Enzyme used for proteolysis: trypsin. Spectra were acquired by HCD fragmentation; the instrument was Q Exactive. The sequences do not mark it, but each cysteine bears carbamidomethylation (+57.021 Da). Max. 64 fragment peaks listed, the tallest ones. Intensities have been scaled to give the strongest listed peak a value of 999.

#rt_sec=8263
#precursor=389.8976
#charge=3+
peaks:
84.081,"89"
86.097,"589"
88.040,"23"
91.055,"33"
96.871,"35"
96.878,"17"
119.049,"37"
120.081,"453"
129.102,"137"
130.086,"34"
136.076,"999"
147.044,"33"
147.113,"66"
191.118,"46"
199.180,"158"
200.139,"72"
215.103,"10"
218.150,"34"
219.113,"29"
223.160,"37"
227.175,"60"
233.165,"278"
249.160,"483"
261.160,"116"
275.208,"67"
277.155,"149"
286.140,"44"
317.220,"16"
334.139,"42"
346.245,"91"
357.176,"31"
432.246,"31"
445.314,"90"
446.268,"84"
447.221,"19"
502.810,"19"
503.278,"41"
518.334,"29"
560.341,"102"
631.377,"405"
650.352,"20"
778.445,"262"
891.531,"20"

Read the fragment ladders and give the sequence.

The precursor ion at m/z 389.8976 carries charge 3+, so its neutral mass is 1166.671 Da.

Stepping through the y ions from the C-terminus, beginning from water plus a proton (19.018):
y1 147.113: +128.095 = K
y2 275.208: +128.095 = K
y3 346.245: +71.037 = A
y4 445.314: +99.069 = V
y5 560.341: +115.027 = D
y6 631.377: +71.036 = A
y7 778.445: +147.068 = F
y8 891.531: +113.086 = L/I
Taking the last y ion from MH+ leaves 276.15 = tentatively L/I + Y, order unknown

Sequence with mass gaps: <gap 276.15>LFADVAKK. L = Leu or Ile.

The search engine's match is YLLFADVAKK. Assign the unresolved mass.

276.15 Da is YL, whose residues add up to 276.147.
Its calculated mass is 1166.670 Da, and the precursor gives 1166.671.

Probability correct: 99%
Explained peaks:
84.081 → imm. K-NH3
86.097 → imm. L/I
88.040 → imm. D
120.081 → imm. F
129.102 → y1-H2O
130.086 → y1-NH3
136.076 → imm. Y
147.113 → y1
191.118 → internal FA-CO
199.180 → internal LL-CO
200.139 → internal AK
215.103 → internal DV
219.113 → internal FA
223.160 → y4++
227.175 → internal LL
233.165 → internal LF-CO
249.160 → a2
261.160 → internal LF
275.208 → y2
277.155 → b2
286.140 → internal ADV
334.139 → internal FAD
346.245 → y3
357.176 → internal ADVA
445.314 → y4
446.268 → y8++
447.221 → internal LFAD
502.810 → y9++
560.341 → y5
631.377 → y6
778.445 → y7
891.531 → y8